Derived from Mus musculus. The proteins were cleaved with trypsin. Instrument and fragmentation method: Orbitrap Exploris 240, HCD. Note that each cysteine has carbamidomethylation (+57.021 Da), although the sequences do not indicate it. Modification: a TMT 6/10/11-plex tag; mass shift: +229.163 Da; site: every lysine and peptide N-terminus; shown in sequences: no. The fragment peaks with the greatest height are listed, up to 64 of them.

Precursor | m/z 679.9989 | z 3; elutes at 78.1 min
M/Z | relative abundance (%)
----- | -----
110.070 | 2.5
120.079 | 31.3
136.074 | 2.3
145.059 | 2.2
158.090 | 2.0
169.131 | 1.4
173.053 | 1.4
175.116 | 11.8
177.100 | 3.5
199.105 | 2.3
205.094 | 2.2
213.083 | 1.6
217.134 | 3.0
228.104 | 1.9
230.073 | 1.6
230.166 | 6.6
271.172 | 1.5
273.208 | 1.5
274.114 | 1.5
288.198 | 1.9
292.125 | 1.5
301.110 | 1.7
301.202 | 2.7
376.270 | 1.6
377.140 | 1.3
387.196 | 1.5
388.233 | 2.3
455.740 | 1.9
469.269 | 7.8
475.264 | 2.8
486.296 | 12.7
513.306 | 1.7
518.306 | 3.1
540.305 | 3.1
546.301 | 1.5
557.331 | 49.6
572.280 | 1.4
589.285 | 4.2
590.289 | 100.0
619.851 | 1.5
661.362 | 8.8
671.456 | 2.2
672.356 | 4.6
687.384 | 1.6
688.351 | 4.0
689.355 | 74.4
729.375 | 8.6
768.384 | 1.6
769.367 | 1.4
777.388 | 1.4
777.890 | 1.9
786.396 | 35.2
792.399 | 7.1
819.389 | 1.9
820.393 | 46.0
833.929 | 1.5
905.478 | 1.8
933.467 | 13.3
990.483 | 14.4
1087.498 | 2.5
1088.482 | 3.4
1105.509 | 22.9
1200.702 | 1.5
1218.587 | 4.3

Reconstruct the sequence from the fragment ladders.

Neutral mass 2036.975 Da (precursor m/z 679.9989, 3+).

y-ion ladder, read starting at the C-terminus, from H2O plus a proton (19.018):
y1 175.116: +156.098 = R
y2 288.198: +113.082 = L/I
y4 486.296: +198.098 = a gap consistent with P + T
y5 557.331: +71.035 = A
y6 672.356: +115.025 = D
y7 729.375: +57.019 = G
y8 786.396: +57.021 = G
y9 933.467: +147.071 = F
y10 990.483: +57.016 = G
y11 1105.509: +115.026 = a mass that would fit D
y12 1218.587: +113.078 = L/I
MH+ exceeds the last y ion by 819.40, corresponding to an unresolved gap

b ions read from the N-terminal end; the starting point is a proton (1.007):
b1 301.202: +300.195 = A with the terminal +229.16
b2 388.233: +87.031 = S
b3 475.264: +87.031 = S
b4 590.289: +115.025 = D
b5 689.355: +99.066 = V
b6 820.393: +131.038 = M

These steps get as far as ASSDVML{115.026}GFGGDA{198.098}LR, leaving the gaps open. Leu and Ile weigh the same, so both are written L.

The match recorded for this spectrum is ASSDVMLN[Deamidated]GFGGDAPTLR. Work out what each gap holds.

115.026: N[Deamidated], 115.027 by calculation
198.098: PT, 198.100 by calculation
Its calculated mass is 2037.004 Da, and the precursor gives 2036.975.

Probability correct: 99%
Fragment ions: b4 (590.289), b5 (689.355), y5 (557.331), b6 (820.393), y8 (786.396), immonium F (120.079), y11 (1105.509), y10 (990.483), y9 (933.467), y4 (486.296), y1 (175.116), a5 (661.362), y7 (729.375), y4-NH3 (469.269), a6 (792.399), whole tag (230.166), y6 (672.356), y12 (1218.587), int GF-CO (177.100), y11-NH3 (1088.482), y5-NH3 (540.305), b3 (475.264), b1 (301.202), y11-H2O (1087.498), int PT (199.105), b2 (388.233), int N[Deamidated]G-CO (145.059), int GF (205.094), y1-NH3 (158.090), y2 (288.198), int GGDA (301.110), int GGD (230.073), y8-H2O (768.384), a1 (273.208), y2-NH3 (271.172), b4-H2O (572.280), int N[Deamidated]G (173.053), y8-NH3 (769.367), int N[Deamidated]GFG (377.140)